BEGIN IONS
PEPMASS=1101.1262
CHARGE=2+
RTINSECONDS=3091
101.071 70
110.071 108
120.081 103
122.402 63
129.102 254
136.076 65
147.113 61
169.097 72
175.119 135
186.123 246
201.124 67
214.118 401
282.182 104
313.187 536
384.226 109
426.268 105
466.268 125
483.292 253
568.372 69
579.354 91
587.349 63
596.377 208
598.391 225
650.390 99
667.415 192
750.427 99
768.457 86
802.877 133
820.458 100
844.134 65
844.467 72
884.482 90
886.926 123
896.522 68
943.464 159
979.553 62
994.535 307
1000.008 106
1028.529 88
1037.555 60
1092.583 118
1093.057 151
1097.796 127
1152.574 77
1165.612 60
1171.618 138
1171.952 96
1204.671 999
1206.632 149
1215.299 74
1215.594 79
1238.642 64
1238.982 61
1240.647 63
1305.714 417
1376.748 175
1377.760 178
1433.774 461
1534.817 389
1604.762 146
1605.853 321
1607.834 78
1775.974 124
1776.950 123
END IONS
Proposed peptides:
1. NVVLGLATGATPLPFYAELVR: near certain, 99%
Elemental formula: C103H165N25O28 | Monoisotopic mass: 2200.2256 Da | Explained intensity: 62% | Bond coverage: 14 of 20 | From protein: Glucosamine-6-phosphate deaminase (nagB, B2UN29) | Stretches of unproven order: N1-V2, P12-L13, P14-F15, A17-V20
Annotated peaks:
mz,ion
120.081,imm. F
136.076,imm. Y
175.119,y1
186.123,a2
214.118,b2
313.187,b3
426.268,b4
466.268,b5-NH3
483.292,b5
579.354,b6-NH3
587.349,y5
596.377,b6
650.390,b7-NH3
667.415,b7
750.427,y6
768.457,b8
896.522,b10
979.553,b11-H2O
994.535,y8
1204.671,y10
1305.714,y11
1376.748,y12
1377.760,y12 isotope
1433.774,y13
1534.817,y14
1605.853,y15
1775.974,y17

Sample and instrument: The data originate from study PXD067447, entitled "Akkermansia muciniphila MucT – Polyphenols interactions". Taxonomy: Akkermansia muciniphila ATCC BAA-835. Sample details: strain: MucT (ATCC BAA-835); material: cells; medium: basal medium; treatment: vehicle control; time: 21 h. The digestion used trypsin. Fragment spectra were generated by HCD and measured on Orbitrap Exploris 480.